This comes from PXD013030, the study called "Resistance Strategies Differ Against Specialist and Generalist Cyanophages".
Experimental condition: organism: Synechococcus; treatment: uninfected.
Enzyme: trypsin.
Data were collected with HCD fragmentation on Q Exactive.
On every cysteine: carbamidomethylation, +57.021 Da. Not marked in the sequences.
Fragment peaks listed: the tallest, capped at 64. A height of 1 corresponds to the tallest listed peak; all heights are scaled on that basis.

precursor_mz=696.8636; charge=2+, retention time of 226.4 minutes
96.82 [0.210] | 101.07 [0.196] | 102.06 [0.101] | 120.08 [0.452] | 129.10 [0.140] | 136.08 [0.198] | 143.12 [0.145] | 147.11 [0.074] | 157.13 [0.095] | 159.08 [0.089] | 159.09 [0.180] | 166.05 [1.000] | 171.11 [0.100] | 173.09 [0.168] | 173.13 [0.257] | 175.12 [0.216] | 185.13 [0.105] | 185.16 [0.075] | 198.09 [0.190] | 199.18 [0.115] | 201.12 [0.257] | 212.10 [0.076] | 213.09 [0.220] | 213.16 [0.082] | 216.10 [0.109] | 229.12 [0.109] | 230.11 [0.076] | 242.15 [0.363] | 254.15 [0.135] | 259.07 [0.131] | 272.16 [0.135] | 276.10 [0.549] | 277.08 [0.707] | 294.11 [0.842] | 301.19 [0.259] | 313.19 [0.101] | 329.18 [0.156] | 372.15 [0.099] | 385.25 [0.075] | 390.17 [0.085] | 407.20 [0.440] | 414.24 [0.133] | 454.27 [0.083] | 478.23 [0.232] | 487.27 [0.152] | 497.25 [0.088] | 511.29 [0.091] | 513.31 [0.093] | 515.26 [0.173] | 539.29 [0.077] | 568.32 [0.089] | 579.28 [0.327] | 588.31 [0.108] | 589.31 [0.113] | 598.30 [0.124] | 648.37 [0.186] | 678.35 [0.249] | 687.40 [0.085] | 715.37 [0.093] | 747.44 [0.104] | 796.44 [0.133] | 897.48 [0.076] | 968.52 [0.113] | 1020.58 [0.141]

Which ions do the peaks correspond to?
m/z 166.05: y1 +M[+15.9949]
m/z 294.11: y2 +Q
m/z 407.20: y3 +L
m/z 478.23: y4 +A
m/z 579.28: y5 +T
m/z 678.35: y6 +V
m/z 159.08: b2 +GT
m/z 216.10: b3 +G
m/z 329.18: b4 +L
m/z 515.26: b5 +W
m/z 715.37: b7 +TV
m/z 102.06: y1-CH4SO
m/z 230.11: y2-CH4SO
m/z 276.10: y2-H2O
m/z 277.08: y2-NH3
m/z 390.17: y3-NH3
m/z 198.09: b3-H2O
m/z 497.25: b5-H2O
m/z 598.30: b6-H2O
m/z 796.44: b8-H2O
m/z 897.48: b9-H2O
m/z 968.52: b10-H2O
m/z 301.19: a4
m/z 487.27: a5
m/z 143.12: internal GL-CO
m/z 157.13: internal AL-CO
m/z 171.11: internal GL
m/z 173.09: internal TA
m/z 173.13: internal TV-CO
m/z 185.13: internal AL
m/z 201.12: internal TV
m/z 242.15: internal LQ
m/z 254.15: internal TGL-H2O
m/z 272.16: internal TGL
m/z 313.19: internal ALQ
m/z 101.07: imm Q
m/z 159.09: imm W

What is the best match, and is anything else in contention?
GTGLWTVVTALQM[+15.9949], probability 0.99

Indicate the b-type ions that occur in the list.
b2, b3, b4, b5 and b7.